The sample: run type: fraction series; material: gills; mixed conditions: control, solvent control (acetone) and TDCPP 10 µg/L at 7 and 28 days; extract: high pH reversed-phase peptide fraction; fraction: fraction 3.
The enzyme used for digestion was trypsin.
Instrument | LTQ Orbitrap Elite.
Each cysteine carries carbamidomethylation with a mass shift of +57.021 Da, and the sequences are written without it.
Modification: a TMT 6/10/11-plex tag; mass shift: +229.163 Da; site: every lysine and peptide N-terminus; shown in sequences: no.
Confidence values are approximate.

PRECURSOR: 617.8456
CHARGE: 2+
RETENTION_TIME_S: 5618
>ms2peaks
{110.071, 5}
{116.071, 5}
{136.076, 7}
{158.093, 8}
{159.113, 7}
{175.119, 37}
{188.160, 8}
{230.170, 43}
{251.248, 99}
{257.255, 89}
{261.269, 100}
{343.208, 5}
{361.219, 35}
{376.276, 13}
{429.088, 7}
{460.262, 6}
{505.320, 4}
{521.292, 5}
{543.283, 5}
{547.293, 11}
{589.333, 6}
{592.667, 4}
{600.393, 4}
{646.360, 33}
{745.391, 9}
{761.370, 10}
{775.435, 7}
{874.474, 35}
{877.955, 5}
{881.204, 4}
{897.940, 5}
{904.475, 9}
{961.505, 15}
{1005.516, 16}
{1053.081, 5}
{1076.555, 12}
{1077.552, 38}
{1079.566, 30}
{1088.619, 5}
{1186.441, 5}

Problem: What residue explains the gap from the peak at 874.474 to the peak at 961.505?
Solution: The distance between the peaks is 87.031, which fits the residue mass of serine (S), 87.032.

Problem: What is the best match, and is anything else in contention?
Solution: TESVLDSVR (0.99)

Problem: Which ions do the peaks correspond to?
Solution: 158.093 = y1-17; 175.119 = y1; 230.170 = tag ion; 343.208 = y3-18; 361.219 = y3; 460.262 = b2; 547.293 = b3; 589.333 = y5; 646.360 = b4; 775.435 = y7; 874.474 = b6; 904.475 = y8; 961.505 = b7

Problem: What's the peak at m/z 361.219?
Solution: The annotation at m/z 361.219 is y3, which stands for the last 3 residues (SVR), charge 1+.

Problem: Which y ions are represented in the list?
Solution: y1, y3, y5, y7 and y8.